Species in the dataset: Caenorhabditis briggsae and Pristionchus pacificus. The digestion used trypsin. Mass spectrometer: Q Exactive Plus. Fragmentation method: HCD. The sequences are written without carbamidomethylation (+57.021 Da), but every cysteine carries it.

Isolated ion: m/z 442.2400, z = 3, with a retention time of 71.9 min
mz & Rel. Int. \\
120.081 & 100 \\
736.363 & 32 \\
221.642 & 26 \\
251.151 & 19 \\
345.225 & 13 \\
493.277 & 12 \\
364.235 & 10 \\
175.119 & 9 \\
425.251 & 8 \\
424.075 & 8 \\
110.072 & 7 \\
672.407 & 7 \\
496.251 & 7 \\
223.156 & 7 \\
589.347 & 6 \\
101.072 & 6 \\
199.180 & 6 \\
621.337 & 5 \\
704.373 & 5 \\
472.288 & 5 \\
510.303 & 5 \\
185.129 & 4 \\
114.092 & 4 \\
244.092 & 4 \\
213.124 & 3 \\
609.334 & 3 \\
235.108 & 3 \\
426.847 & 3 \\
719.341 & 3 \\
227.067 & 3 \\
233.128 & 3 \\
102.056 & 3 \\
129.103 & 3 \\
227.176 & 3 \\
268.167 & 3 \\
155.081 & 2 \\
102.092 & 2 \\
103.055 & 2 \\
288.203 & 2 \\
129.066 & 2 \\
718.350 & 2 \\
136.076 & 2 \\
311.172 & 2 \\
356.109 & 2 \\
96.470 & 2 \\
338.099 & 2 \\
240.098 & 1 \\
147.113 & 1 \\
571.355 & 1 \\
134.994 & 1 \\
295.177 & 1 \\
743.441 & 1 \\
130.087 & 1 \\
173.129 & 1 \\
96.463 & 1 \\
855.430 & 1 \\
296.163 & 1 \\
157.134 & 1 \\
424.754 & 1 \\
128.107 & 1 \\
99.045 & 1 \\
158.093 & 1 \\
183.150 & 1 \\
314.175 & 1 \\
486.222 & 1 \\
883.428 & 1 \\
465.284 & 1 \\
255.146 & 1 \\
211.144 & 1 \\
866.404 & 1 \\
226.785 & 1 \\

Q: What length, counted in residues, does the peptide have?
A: 11 amino acid residues.

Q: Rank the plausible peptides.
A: HLLEQDFPGIR (confidence 0.99)

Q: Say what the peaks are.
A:
- 101.072: imm. Q
- 102.056: imm. E
- 110.072: imm. H
- 120.081: imm. F
- 155.081: internal PG
- 158.093: y1-NH3
- 175.119: y1
- 199.180: internal LL-CO
- 221.642: y4²⁺
- 223.156: a2
- 227.176: internal LL
- 244.092: internal QD
- 251.151: b2
- 268.167: internal PGI
- 288.203: y2
- 295.177: y5²⁺
- 311.172: b5²⁺
- 345.225: y3
- 364.235: b3
- 425.251: y4-NH3
- 465.284: a4
- 486.222: internal LEQD
- 493.277: b4
- 589.347: y5
- 621.337: b5
- 704.373: y6
- 718.350: b6-H2O
- 719.341: b6-NH3
- 736.363: b6
- 866.404: b7-NH3
- 883.428: b7

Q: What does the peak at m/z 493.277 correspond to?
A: m/z 493.277 = b4; the first 4 residues (HLLE), charge 1+.

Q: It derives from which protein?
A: Rme-1 (WBGene00115983, A0A2A6C956, Pristionchus pacificus), residues 113 to 123.

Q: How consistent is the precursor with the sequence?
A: We calculate m/z 442.2385, so the error is +3.5 ppm.